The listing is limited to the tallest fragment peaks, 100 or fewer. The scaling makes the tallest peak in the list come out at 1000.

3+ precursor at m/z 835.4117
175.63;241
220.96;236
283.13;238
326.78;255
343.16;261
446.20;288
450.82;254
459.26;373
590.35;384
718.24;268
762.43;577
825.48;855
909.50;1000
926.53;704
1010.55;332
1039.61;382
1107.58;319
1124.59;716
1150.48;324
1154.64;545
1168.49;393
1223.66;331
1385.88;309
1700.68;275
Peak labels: no ion series assigned
Proposed sequence: not identified

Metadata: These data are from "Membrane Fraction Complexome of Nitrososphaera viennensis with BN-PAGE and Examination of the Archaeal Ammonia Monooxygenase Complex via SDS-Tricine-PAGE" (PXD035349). Sample species: Nitrososphaera viennensis EN76. Conditions of this sample: strain: EN76; material: membrane fraction; medium: freshwater medium with ammonium chloride and pyruvate; setting: continuous bioreactor culture; extract: n-dodecyl-beta-D-maltoside solubilised membrane proteins, gel bands. Proteins were proteolysed with trypsin. Instrument | Q Exactive HF. Processing: isotope clusters collapsed and converted to charge 1; other peaks left as measured.